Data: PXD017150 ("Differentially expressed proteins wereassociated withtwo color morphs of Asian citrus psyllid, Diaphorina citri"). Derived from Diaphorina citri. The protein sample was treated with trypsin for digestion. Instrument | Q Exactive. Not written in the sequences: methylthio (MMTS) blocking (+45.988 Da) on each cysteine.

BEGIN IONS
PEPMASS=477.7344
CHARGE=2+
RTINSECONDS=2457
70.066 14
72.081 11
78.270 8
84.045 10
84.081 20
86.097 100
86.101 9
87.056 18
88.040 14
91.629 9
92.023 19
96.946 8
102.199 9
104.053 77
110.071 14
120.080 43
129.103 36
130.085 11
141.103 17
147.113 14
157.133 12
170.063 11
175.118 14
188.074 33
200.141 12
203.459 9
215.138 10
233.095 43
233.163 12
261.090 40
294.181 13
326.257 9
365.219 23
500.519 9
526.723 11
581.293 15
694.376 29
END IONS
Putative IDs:
1. MEITDAFK, high
Modifications: none
Calculated mass: 953.4528 Da
Precursor mass error: +1.5 ppm
Matched intensity: 65%
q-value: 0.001
Measured neutral mass: 953.454 Da
Order taken from the database: M1-E2, T4-D5
Interpreted peaks:
84.045: Imm-E-18
84.081: Imm-K-17
86.097: Imm-L/I
88.040: Imm-D
104.053: Imm-M
120.080: Imm-F
129.103: y1-18
130.085: y1-17
147.113: y1
215.138: internal IT
233.095: a2
261.090: b2
294.181: y2
365.219: y3
581.293: y5
694.376: y6